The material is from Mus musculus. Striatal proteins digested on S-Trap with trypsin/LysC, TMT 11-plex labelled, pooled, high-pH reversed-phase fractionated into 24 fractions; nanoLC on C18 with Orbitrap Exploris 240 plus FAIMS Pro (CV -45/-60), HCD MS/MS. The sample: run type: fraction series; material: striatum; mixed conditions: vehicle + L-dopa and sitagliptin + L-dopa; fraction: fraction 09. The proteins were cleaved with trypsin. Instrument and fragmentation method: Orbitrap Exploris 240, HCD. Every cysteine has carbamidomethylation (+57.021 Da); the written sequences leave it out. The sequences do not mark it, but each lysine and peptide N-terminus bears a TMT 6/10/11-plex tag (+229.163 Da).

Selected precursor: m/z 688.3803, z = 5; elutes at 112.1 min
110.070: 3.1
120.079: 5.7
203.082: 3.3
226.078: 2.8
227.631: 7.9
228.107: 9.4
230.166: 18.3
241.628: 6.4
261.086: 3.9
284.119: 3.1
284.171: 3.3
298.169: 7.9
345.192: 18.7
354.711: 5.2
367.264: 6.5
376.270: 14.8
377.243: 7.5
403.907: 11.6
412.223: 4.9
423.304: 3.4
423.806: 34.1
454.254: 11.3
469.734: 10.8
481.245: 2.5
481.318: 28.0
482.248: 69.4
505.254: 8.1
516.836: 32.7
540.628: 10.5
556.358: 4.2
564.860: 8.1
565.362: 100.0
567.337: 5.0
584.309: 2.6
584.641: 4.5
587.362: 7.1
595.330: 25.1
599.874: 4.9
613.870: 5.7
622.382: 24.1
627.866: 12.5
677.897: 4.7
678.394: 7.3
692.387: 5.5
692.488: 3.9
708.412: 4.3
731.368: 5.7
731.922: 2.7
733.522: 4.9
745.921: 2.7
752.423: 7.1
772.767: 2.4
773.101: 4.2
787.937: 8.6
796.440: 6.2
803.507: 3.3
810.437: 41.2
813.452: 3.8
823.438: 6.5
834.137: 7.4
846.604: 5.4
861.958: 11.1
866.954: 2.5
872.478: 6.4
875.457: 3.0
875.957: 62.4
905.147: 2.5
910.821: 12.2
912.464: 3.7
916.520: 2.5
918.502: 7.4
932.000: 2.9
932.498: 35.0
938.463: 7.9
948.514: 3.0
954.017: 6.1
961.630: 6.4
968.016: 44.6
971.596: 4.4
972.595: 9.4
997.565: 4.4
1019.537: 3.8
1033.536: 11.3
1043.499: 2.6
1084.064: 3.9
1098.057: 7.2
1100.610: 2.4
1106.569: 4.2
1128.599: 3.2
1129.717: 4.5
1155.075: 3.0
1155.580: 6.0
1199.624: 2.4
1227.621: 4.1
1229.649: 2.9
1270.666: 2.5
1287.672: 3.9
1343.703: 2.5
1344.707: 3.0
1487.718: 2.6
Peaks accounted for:
- y1, 376.270
- y2, 733.522
- y2²⁺, 367.264
- y3, 846.604
- y3²⁺, 423.806
- y4, 961.630
- y4²⁺, 481.318
- y5²⁺, 516.836
- y6, 1129.717
- y6²⁺, 565.362
- y6³⁺, 377.243
- y7²⁺, 622.382
- y9²⁺, 752.423
- y10²⁺, 787.937
- y16³⁺, 772.767
- y18³⁺, 834.137
- y19³⁺, 872.478
- y20³⁺, 910.821
- y21³⁺, 948.514
- b1, 345.192
- b2, 482.248
- b2²⁺, 241.628
- b3, 595.330
- b3²⁺, 298.169
- b4, 708.412
- b4²⁺, 354.711
- b5, 823.438
- b5²⁺, 412.223
- b6, 938.463
- b6²⁺, 469.734
- b7²⁺, 505.254
- b11²⁺, 745.921
- b12²⁺, 810.437
- b12³⁺, 540.628
- b13²⁺, 875.957
- b13³⁺, 584.309
- b14²⁺, 932.498
- b15²⁺, 968.016
- b16²⁺, 1033.536
- b17²⁺, 1098.057
- b18²⁺, 1155.075
- y6-H2O²⁺, 556.358
- y7-NH3²⁺, 613.870
- y8-H2O²⁺, 677.897
- y8-NH3²⁺, 678.394
- b13-H2O²⁺, 866.954
- a2, 454.254
- a3, 567.337
- internal AM, 203.082
- internal EM, 261.086
- internal PAD, 284.119
- Imm-H, 110.070
- whole tag, 230.166
- b13³⁺ 13C, 584.641
- y16³⁺ 13C, 773.101
- b18²⁺ 13C, 1155.580
Ranking: {"DHIIDDALVRLEMIAMENPADLKK": "almost certain, 99%"}
Mods: only the fixed ones; Elemental formula: C143[13C]12H260N35[15N]3O44S2; Mass error: -11.0 ppm; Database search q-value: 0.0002; Protein match: Ubiquitin-protein ligase E3A (Ube3a, O08759); Position in protein: 525-548; Measured neutral mass: 3436.865 Da